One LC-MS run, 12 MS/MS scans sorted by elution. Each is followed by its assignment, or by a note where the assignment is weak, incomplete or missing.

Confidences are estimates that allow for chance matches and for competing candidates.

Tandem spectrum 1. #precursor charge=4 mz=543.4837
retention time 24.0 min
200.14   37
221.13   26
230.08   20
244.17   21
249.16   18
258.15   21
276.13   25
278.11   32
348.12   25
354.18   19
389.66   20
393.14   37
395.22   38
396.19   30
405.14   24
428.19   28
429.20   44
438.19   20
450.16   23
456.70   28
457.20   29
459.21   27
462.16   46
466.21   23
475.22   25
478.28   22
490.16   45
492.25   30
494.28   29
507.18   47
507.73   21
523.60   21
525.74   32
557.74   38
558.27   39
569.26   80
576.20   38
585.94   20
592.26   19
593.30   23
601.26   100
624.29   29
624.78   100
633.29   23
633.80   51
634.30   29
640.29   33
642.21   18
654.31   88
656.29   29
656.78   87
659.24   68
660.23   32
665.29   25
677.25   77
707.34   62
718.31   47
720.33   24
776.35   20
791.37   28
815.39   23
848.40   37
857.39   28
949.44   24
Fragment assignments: y3 +HM(+15.99)R = 459.21, y5 +C(+57.02)V = 718.31, y6(2+) +H = 428.19, y7(2+) +G = 456.70, y9(2+) +TT = 557.74, y10(2+) +S = 601.26, y11(2+) +Q = 665.29, b2 +(+57.02)-YG = 278.11, b3 +D = 393.14, b4 +G = 450.16, b5 +G = 507.18, y2-CH4SO = 258.15, y3-CH4SO = 395.22, y4-CH4SO = 494.28, y5-CH4SO = 654.31, y6-CH4SO = 791.37, y6-CH4SO(2+) = 396.19, y7-CH4SO = 848.40, y8-CH4SO = 949.44, y10-CH4SO(2+) = 569.26, y10-H2O(2+) = 592.26, y11-CH4SO(2+) = 633.29, y11-H2O(2+) = 656.29, y11-NH3(2+) = 656.78, b6-H2O = 576.20, b7-H2O = 677.25, int. GDG = 230.08, y7(2+) 13C = 457.20
Candidate: (+57.02)-YGDGGSTFQSTTGHC(+57.02)VHM(+15.99)R
ID confidence: moderate, 70%
Other contenders: none of these (very weak, 30%)

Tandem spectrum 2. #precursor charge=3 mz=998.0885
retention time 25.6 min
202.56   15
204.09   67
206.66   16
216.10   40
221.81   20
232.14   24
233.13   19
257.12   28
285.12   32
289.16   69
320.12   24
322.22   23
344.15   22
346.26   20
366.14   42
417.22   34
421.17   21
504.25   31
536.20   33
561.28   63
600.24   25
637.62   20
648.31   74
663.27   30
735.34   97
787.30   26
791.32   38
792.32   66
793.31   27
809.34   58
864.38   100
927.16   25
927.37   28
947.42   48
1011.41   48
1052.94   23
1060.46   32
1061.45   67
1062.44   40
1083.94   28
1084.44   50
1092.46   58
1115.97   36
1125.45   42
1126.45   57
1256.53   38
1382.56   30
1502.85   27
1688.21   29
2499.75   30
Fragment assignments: y2 +GR = 232.14, y3 +G = 289.16, y4 +Q = 417.22, y5 +S = 504.25, y6 +G = 561.28, y7 +S = 648.31, y8 +S = 735.34, y9 +E = 864.38, y10 +M(+15.99) = 1011.41, y11 +N(+0.98) = 1126.45, y13 +QQ = 1382.56, y20(2+) = 1092.46, b2 +QS = 216.10, b7 = 809.34, y10-CH4SO = 947.42, y20-CH4SO(2+) = 1060.46, y20-NH3(2+) = 1083.94, b3-H2O = 285.12, b5-NH3 = 536.20, b6-H2O = 663.27, b7-H2O = 791.32, b7-NH3 = 792.32, int. QQ = 257.12, int. SQQ = 344.15, y20-NH3(2+) 13C = 1084.44
Candidate: QSSYSQQPYNNQGQQQN(+0.98)M(+15.99)ESSGSQGGR
ID confidence: weak, 55%
Other contenders: QSSYSQQPYNNQGQQ(+0.98)QNM(+15.99)ESSGSQGGR (very weak, 15%); QSSYSQQPYNNQGQQQ(+0.98)NM(+15.99)ESSGSQGGR (very weak, 10%); QSSYSQQPYNN(+0.98)QGQQQNM(+15.99)ESSGSQGGR (very weak, 5%)
Too few site-determining ions to place the modification firmly.

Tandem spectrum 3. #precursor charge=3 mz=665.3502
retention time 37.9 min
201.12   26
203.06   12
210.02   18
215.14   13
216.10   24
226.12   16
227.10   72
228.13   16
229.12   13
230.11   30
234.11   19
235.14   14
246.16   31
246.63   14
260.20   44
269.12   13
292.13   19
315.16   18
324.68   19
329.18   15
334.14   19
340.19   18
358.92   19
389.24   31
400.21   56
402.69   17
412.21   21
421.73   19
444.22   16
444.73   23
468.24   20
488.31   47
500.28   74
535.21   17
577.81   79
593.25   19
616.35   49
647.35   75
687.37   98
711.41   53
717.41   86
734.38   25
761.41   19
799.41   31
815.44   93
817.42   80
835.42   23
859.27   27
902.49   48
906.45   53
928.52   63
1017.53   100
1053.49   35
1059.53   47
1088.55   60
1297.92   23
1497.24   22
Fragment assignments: y2 +IK = 260.20, y3 +E = 389.24, y4 +V = 488.31, y6 +TQ = 717.41, y8 +GQ = 902.49, y9 +D = 1017.53, y10 +A = 1088.55, b4 = 500.28, b5 +F = 647.35, b6 +S = 734.38, b7 +T = 835.42, b8 +A = 906.45, b7-H2O = 817.42, b8-H2O(2+) = 444.73, int. SQV = 315.16, int. TQV = 329.18
Candidate: (+57.02)-KSQVFSTAADGQTQVEIK
ID confidence: moderate, 65%
Other contenders: K(+57.02)SQVFSTAADGQTQVEIK (very weak, 5%); none of these (very weak, 30%)
Too few site-determining ions to place the modification firmly.

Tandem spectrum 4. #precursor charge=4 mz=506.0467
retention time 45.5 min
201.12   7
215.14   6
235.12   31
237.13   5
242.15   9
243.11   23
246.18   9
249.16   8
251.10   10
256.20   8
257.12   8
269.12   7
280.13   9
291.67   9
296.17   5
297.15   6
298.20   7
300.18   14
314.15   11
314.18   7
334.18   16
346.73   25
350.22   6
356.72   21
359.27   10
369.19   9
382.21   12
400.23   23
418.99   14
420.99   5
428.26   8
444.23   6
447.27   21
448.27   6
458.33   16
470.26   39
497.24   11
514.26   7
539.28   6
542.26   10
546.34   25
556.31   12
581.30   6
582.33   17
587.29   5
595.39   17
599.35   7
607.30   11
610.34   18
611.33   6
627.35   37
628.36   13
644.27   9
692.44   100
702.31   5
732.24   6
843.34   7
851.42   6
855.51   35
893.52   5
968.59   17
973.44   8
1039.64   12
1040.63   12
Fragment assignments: y2 +VK = 246.18, y3 +L = 359.27, y4 +V = 458.33, y5 +H = 595.39, y5(2+) = 298.20, y6 +P = 692.44, y6(2+) = 346.73, y7 +Y = 855.51, y7(2+) = 428.26, y8 +L = 968.59, y9 +A = 1039.64, b4 = 556.31, b5 +A = 627.35, b5(2+) = 314.18, b4-NH3 = 539.28, a5 = 599.35, int. ALG = 242.15, int. GGQ = 243.11, int. GQA = 257.12, int. GGQA = 314.15, int. HVL = 350.22, int. PHVL = 447.27, int. PHVLV = 546.34
Candidate: (+57.02)-IQKEALGGQALYPHVLVK
ID confidence: very weak, 35%
Other contenders: IQK(+57.02)EALGGQALYPHVLVK (very weak, 20%); IQKE(+57.02)ALGGQALYPHVLVK (very weak, 20%); none of these (very weak, 25%)
Too few site-determining ions to place the modification firmly.

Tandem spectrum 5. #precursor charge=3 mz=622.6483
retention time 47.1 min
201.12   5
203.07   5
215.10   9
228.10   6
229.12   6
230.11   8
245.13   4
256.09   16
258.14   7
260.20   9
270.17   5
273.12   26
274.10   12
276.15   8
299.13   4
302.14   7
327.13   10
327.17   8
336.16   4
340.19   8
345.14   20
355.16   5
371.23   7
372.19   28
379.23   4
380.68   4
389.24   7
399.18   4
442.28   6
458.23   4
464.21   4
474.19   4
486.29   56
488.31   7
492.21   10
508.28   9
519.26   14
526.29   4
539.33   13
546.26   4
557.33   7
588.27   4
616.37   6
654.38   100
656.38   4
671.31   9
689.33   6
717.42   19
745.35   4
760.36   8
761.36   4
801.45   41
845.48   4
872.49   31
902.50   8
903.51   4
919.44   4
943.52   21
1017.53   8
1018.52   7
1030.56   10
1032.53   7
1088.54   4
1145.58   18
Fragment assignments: y2 +IK = 260.20, y3 +E = 389.24, y4 +V = 488.31, y5 +Q = 616.37, y6 +T = 717.42, y7 +Q = 845.48, y8 +G = 902.50, y9 +D = 1017.53, y10 +A = 1088.54, b2 +(+57.02)-SQ = 273.12, b3 +V = 372.19, b4 +F = 519.26, y3-H2O = 371.23, b2-NH3 = 256.09, b3-NH3 = 355.16, b5-H2O = 588.27, b6-H2O = 689.33, b7-H2O = 760.36, b7-NH3 = 761.36, a2 = 245.13, int. TQVE = 458.23
Candidate: (+57.02)-SQVFSTAADGQTQVEIK
ID confidence: moderate, 70%
Other contenders: none of these (very weak, 30%)

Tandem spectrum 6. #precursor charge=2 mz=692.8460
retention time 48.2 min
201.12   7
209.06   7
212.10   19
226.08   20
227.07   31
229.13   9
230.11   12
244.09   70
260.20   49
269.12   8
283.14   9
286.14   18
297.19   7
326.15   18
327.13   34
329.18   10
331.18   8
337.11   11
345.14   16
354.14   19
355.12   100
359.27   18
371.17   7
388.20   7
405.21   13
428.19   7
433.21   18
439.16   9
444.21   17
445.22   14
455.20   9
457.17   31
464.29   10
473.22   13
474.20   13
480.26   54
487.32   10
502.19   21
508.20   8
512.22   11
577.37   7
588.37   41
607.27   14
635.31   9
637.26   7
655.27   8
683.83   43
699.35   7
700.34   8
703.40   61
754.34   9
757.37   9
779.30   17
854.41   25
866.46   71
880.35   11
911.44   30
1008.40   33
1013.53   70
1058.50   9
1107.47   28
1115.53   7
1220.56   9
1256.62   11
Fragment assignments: y2 +IK = 260.20, y3 +V = 359.27, y4 +Q = 487.32, y5 +T = 588.37, y6 +D = 703.40, y7 +Y = 866.46, y8 +F = 1013.53, y10 +N(+0.98)Q = 1256.62, b2 +QN(+0.98) = 244.09, b2-H2O = 226.08, b2-NH3 = 227.07, b3-H2O = 354.14, b3-NH3 = 355.12, b4-NH3 = 502.19, b6-H2O = 779.30, b7-H2O = 880.35, b8-H2O = 1008.40, b9-H2O = 1107.47, b10-H2O = 1220.56, precursor-H2O(2+) = 683.83, int. TQ-H2O = 212.10, int. TQ = 230.11, int. DTQ-H2O = 327.13, int. TQV = 329.18, int. DTQ = 345.14, int. DTQV = 444.21, int. YDTQ = 508.20
Candidate: QN(+0.98)QFYDTQVIK
ID confidence: very strong, 98%

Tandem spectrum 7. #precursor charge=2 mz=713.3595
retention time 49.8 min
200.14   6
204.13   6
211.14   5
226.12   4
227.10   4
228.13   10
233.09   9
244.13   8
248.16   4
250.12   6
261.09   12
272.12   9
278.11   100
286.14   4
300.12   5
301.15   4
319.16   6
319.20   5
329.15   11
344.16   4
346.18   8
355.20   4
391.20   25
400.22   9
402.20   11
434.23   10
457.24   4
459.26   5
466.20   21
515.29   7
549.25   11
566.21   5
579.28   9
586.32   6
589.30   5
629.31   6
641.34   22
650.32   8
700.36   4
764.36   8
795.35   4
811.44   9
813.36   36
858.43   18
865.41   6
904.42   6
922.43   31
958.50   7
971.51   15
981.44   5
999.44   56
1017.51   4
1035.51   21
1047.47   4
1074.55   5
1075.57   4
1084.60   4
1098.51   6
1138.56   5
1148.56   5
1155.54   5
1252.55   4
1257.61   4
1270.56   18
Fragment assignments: y2 +D(+57.02)K = 319.16, y3 +M(+15.99) = 466.20, y4 +I = 579.28, y5 +A = 650.32, y6 +N = 764.36, y7 +T = 865.41, y8 +G = 922.43, y9 +L = 1035.51, b2 +YN = 278.11, b3 +I = 391.20, y2-H2O = 301.15, y3-CH4SO = 402.20, y5-CH4SO = 586.32, y6-CH4SO = 700.36, y8-CH4SO = 858.43, y8-H2O = 904.42, y9-CH4SO = 971.51, y10-CH4SO = 1084.60, b2-NH3 = 261.09, a2 = 250.12, int. GTNA = 344.16, int. TNAI = 400.22
Candidate: YNILGTNAIM(+15.99)D(+57.02)K
ID confidence: weak, 40%
Other contenders: YNILGTNAIM(+15.99)DK(+57.02) (very weak, 35%); none of these (very weak, 25%)
Too few site-determining ions to place the modification firmly.

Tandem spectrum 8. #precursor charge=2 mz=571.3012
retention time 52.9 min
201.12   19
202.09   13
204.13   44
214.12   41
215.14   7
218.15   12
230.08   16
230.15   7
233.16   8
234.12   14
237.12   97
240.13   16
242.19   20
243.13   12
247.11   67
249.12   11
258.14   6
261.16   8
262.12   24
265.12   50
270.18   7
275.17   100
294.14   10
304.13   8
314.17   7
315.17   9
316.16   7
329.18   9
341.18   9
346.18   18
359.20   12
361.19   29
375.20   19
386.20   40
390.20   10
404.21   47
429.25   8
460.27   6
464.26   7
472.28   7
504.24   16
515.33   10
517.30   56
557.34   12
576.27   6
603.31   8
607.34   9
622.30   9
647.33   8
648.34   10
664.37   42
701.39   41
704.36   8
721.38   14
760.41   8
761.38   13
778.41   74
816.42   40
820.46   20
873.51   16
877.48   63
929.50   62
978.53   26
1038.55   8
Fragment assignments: y2 +AK = 218.15, y3 +E(+57.02) = 404.21, y4 +L = 517.30, y5 +F = 664.37, y6 +N = 778.41, y7 +V = 877.48, y8 +T = 978.53, b2 +YT = 265.12, y2-NH3 = 201.12, y3-H2O = 386.20, y5-NH3 = 647.33, y6-NH3 = 761.38, b2-H2O = 247.11, b3-H2O = 346.18, a2 = 237.12, int. VN = 214.12, int. FL-CO = 233.16, int. NF-CO = 234.12, int. FL = 261.16, int. NF = 262.12, int. TVN = 315.17, int. VNF = 361.19, int. NFL = 375.20
Candidate: YTVNFLE(+57.02)AK
ID confidence: weak, 55%
Other contenders: YTVNFLEAK(+57.02) (very weak, 20%); none of these (very weak, 25%)
Too few site-determining ions to place the modification firmly.

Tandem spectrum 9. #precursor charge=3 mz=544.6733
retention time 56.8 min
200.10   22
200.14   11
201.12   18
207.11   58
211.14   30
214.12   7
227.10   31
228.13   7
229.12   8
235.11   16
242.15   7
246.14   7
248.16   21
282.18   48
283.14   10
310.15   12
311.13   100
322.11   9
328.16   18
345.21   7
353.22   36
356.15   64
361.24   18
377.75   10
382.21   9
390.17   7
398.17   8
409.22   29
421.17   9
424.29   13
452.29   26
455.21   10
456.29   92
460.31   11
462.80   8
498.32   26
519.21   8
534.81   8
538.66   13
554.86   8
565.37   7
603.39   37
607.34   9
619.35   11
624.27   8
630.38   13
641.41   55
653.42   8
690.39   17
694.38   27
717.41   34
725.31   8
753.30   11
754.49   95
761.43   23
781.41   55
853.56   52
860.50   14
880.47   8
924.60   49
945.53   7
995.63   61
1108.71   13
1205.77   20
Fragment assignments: y4 = 456.29, y5 +K(+57.02) = 641.41, y6 +I = 754.49, y6(2+) = 377.75, y7 +V = 853.56, y8 +A = 924.60, y8(2+) = 462.80, y9 +A = 995.63, y9(2+) = 498.32, y10 +L = 1108.71, y10(2+) = 554.86, y11 +P = 1205.77, y11(2+) = 603.39, b2 +QA = 200.10, b3 +Q = 328.16, b3-H2O = 310.15, b3-NH3 = 311.13, b4-H2O = 409.22, b6-H2O = 619.35, b7-H2O = 690.39, b8-H2O = 761.43, b9-H2O = 860.50, precursor-H2O(3+) = 538.66, int. QV-CO = 200.14, int. PL = 211.14, int. QV = 228.13, int. AAV = 242.15, int. PLA = 282.18, int. PLAA = 353.22, int. PLAAV = 452.29, int. PLAAVI = 565.37
Candidate: QAQVPLAAVIK(+57.02)PLAR
ID confidence: strong, 90%

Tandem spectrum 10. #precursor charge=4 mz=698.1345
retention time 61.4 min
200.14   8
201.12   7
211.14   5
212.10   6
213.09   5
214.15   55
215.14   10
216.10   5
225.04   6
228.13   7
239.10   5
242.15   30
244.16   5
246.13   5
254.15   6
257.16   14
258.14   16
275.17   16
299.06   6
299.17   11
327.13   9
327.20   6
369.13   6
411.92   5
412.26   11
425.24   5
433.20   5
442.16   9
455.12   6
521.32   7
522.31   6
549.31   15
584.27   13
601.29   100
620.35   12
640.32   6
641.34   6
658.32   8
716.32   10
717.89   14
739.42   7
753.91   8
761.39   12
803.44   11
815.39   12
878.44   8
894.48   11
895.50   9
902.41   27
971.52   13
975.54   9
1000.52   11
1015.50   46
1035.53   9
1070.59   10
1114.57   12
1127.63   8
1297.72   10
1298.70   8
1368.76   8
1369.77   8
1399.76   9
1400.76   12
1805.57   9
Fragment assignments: y2 +QK = 275.17, y5 +PND = 601.29, y6 +D = 716.32, y7 +V = 815.39, y8 +S = 902.41, y9 +I = 1015.50, y10 +V = 1114.57, y16(2+) = 894.48, y18(2+) +PD = 1000.52, b2 +(+57.02)-LA = 242.15, b3 +G = 299.17, b4 +L = 412.26, y2-H2O = 257.16, y2-NH3 = 258.14, y5-NH3 = 584.27, a2 = 214.15, int. IN-CO = 200.14, int. IS = 201.12, int. PI = 211.14, int. PN = 212.10, int. PD = 213.09, int. IN = 228.13, int. DPN = 327.13, int. VIN = 327.20, int. DPND = 442.16
Candidate: (+57.02)-LAGLLQHPDPIVINHVISVDPNDQK
ID confidence: moderate, 70%
Other contenders: none of these (very weak, 30%)

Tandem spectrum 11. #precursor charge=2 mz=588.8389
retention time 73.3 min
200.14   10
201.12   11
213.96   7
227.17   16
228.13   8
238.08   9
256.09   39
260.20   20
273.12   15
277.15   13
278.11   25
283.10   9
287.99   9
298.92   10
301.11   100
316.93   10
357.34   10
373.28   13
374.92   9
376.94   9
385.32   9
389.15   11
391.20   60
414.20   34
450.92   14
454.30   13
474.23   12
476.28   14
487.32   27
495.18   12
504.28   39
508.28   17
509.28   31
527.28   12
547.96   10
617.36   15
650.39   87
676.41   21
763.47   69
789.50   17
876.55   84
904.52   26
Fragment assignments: y2 +LK = 260.20, y3 +L = 373.28, y4 +N = 487.32, y5 +Y = 650.39, y6 +I = 763.47, y7 +L = 876.55, b2 +(+57.02)-DQ = 301.11, b3 +L = 414.20, b4 +I = 527.28, b2-H2O = 283.10, b4-H2O = 509.28, a2 = 273.12, int. NL-CO = 200.14, int. LI = 227.17, int. NL = 228.13, int. IY = 277.15, int. YN = 278.11, int. IYN = 391.20, int. LIYN = 504.28
Candidate: (+57.02)-DQLIYNLLK
ID confidence: weak, 60%
Other contenders: D(+57.02)QLIYNLLK (very weak, 15%); none of these (very weak, 25%)
Too few site-determining ions to place the modification firmly.

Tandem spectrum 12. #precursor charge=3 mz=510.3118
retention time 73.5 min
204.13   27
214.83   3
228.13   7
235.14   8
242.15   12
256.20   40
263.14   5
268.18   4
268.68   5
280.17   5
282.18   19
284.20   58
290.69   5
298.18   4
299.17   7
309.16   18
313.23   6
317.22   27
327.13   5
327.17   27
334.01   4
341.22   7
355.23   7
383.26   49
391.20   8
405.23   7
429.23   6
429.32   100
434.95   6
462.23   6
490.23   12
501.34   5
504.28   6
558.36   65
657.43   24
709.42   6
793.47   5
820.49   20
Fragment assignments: y2 +GK = 204.13, y3 +I = 317.22, y5 +AI = 501.34, y6 +G = 558.36, y7 +V = 657.43, y8 +Y = 820.49, b2 +(+57.02)-LL = 284.20, b3 +V = 383.26, b6 +PTQ = 709.42, a2 = 256.20, int. VGA = 228.13, int. YV-CO = 235.14, int. GAI = 242.15, int. YV = 263.14, int. VPT-H2O = 280.17, int. VPT = 298.18, int. PTQ-H2O = 309.16, int. PTQ = 327.17, int. VGAI = 341.22, int. GAII = 355.23, int. QYV = 391.20, int. PTQY = 490.23
Candidate: (+57.02)-LLVPTQYVGAIIGK
ID confidence: moderate, 70%
Other contenders: none of these (very weak, 30%)

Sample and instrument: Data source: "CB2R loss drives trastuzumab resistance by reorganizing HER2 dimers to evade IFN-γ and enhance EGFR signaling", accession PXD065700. The biological source of the sample is Homo sapiens. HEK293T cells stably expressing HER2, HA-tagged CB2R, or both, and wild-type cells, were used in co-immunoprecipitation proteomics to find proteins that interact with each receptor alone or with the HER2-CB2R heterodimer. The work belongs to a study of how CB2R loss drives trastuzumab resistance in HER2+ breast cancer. Cell lysis in GST buffer, co-immunoprecipitation (G-Sepharose or anti-HA beads), SDS-PAGE, in-gel trypsin digestion; nano Easy-nLC 1000 C18, 102-min gradient, Q Exactive DDA top 15; Mascot/Proteome Discoverer search. Conditions of this sample: strain: HEK293T; material: cells; genotype: wild type. For digestion, trypsin was used. The spectra come from Q Exactive, and fragmentation was by HCD.